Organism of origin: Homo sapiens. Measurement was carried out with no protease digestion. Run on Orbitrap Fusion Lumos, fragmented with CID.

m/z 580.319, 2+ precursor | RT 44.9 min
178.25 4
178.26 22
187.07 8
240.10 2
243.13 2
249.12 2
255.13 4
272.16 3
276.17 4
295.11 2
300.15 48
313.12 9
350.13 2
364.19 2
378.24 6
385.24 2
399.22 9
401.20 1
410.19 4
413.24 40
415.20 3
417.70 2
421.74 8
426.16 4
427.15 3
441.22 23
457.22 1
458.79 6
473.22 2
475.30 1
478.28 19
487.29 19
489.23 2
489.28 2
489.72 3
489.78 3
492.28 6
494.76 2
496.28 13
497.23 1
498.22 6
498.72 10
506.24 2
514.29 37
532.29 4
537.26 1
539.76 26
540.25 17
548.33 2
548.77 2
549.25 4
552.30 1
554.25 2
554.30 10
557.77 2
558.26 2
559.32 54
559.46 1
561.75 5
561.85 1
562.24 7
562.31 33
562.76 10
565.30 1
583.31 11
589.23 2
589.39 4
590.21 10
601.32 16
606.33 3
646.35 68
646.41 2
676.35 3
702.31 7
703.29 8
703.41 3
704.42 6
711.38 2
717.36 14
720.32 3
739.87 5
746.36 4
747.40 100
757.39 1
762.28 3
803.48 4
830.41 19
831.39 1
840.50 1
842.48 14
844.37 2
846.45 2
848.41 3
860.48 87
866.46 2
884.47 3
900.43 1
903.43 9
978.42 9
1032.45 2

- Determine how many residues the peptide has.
  Residues: 11.

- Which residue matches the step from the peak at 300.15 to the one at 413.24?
  The residue matching the gap of 113.09 is leucine or isoleucine (L/I), residue mass 113.08.

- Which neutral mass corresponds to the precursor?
  Mass (neutral) 1158.623 Da, computed as (m/z − 1.00728) × 2.

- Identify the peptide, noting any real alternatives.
  DAILTSPSVTR [high]

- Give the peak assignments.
  b2 187.07 | a3 272.16 | y2 276.17 | b3 300.15 | a4 385.24 | internal LTSP 399.22 | b4 413.24 | y8-H2O++ 421.74 | y9-H2O++ 478.28 | y9++ 487.29 | b5-H2O 496.28 | b5 514.29 | y5 559.32 | b6-H2O 583.31 | b6 601.32 | y6 646.35 | y7 747.40 | y8-H2O 842.48 | y8 860.48 | b9-H2O 866.46 | b9 884.47